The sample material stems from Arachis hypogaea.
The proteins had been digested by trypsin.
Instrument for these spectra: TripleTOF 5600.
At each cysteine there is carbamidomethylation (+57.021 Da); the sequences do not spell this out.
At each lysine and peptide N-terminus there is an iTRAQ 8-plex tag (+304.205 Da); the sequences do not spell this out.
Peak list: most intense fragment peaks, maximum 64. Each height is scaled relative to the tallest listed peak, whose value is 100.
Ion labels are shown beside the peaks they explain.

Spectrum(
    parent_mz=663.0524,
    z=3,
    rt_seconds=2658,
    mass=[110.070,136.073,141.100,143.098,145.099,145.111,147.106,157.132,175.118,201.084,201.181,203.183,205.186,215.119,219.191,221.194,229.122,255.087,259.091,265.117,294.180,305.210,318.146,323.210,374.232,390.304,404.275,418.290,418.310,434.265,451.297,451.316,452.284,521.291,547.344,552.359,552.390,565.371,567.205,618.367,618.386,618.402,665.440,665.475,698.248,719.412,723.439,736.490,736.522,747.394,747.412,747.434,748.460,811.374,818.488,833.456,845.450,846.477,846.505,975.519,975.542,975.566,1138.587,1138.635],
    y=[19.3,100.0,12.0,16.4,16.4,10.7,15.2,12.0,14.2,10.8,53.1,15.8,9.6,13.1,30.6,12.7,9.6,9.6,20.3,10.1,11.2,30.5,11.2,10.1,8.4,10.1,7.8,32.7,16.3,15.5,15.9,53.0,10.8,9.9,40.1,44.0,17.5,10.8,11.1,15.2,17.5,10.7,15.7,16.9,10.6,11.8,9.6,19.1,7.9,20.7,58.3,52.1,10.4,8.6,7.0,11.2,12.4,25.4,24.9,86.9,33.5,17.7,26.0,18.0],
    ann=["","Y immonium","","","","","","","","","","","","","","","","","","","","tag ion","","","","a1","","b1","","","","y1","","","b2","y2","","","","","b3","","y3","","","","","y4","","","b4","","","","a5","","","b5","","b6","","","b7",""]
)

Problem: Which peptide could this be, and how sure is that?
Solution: IEAEVEYLAITK
Certainty: firm, 99%
Could also be: -

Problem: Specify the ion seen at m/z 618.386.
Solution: The peak at m/z 618.386 comes from b3, that is, the first 3 residues (IEA), charge 1+.

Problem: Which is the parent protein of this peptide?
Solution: WPP domain-interacting protein (Ahy_A05g021714, A0A445CY75), residues 463 to 474 (not unique: other genes encoding it, 1).